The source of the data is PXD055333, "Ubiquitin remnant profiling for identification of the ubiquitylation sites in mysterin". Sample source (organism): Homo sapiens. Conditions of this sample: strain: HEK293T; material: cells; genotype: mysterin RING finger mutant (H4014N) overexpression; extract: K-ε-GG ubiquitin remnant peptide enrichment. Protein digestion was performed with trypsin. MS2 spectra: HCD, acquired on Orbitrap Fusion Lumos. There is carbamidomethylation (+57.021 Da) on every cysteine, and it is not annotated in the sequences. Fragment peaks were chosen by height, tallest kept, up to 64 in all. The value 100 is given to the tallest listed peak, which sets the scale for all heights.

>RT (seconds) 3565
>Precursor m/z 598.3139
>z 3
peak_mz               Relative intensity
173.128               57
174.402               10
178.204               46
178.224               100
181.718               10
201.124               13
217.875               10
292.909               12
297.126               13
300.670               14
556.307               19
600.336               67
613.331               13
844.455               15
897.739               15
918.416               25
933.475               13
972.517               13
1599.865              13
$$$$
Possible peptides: {"SLYNTK(gg)QMLPAEGVK": "strong, 90%"}
Modified residues: a diglycine remnant of ubiquitin on K6
Molecular formula: C78H129N21O25S
Calculated monoisotopic mass: 1791.9189 Da
Precursor mass error: +0.5 ppm
Bonds covered: 4 of 14
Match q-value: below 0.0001
Protein match: NBAS subunit of NRZ tethering complex (NBAS, A2RRP1)
Location: 2226-2240
Protein's organism: Homo sapiens
Precursor neutral mass: 1791.920 Da
Order taken from the database: S1-L2, Y3-K6, M8-L9, P10-K15
Peak identities: a2 (173.128) | b2 (201.124) | y6^2 (300.670) | y6 (600.336) | y8 (844.455) | y9 (972.517)